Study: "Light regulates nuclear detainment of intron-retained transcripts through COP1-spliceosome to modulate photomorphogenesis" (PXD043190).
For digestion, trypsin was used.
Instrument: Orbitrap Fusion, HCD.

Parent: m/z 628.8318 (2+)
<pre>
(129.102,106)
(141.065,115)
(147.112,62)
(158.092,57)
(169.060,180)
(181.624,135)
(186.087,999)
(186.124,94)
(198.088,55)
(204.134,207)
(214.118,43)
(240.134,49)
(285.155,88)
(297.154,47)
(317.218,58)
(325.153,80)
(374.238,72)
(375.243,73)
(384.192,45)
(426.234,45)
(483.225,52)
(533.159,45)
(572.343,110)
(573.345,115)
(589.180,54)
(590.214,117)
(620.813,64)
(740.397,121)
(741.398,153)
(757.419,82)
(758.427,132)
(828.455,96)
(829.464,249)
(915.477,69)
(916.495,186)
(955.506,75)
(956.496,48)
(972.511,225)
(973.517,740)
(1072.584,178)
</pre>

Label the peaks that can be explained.
147.112: y1; 204.134: y2; 317.218: y3; 374.238: y4; 572.343: y6; 757.419: y8; 828.455: y9; 972.511: y11; 186.087: b2; 285.155: b3; 129.102: y1-H2O; 186.124: y2-H2O; 740.397: y8-NH3; 169.060: b2-NH3; 325.153: b4-NH3; 158.092: a2; 214.118: int(NV); 426.234: int(PTGLG)

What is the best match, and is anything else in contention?
ANVGSAQGPTGLGK
Estimated confidence: firm

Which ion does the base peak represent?
What appears at m/z 186.087 is b2, namely the first 2 residues (AN), charge 1+.

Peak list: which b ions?
b2 and b3.

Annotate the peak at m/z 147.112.
What appears at m/z 147.112 is y1, namely the last residue (K), charge 1+.

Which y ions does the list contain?
y1, y2, y3, y4, y6, y8, y9 and y11.